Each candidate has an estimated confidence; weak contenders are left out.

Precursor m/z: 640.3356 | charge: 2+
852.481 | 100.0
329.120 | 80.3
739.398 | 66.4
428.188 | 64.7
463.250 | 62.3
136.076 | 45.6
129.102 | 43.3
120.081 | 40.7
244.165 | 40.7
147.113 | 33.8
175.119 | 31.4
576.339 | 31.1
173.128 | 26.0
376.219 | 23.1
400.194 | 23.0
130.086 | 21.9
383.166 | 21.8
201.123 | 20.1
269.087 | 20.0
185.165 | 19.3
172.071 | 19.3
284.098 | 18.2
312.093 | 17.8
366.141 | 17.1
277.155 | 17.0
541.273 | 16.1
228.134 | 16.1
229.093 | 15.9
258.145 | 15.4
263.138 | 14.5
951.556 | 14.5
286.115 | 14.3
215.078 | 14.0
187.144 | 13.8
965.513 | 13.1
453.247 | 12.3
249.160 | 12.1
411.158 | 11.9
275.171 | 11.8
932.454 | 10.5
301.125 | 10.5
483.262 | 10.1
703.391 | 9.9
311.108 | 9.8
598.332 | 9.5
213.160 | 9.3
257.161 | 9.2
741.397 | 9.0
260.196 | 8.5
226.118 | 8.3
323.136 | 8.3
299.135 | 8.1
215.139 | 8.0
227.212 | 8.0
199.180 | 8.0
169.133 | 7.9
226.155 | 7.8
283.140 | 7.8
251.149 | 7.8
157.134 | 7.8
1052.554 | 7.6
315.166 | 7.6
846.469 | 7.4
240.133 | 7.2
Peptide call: (+43.01)-GNNVLYISTQK
Conf.: 99%
Calculated monoisotopic mass: 1278.6568 Da | Precursor mass error: -0.1 ppm
Explained peaks: y1-H2O (129.102), y1-NH3 (130.086), Imm-Y (136.076), y1 (147.113), internal-IS-CO (173.128), internal-VL-CO (185.165), internal-IS (201.123), internal-VL (213.160), b2 (215.078), internal-NN (229.093), internal-LY-CO (249.160), y2-H2O (257.161), y2-NH3 (258.145), y2 (275.171), internal-LY (277.155), a3 (301.125), b3-H2O (311.108), b3-NH3 (312.093), b3 (329.120), y3 (376.219), a4 (400.194), b4-NH3 (411.158), b4 (428.188), y4 (463.250), b5 (541.273), y5 (576.339), y6 (739.398), y7 (852.481), y8 (951.556)

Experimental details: The sample was obtained from Homo sapiens. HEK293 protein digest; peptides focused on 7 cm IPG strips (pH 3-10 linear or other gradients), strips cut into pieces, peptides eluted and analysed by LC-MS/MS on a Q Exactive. Experimental condition: run type: fraction series; strain: HEK293; material: cells; dose: 250 µg peptide; fraction: 06. Protease: trypsin. Peptides were fragmented with HCD.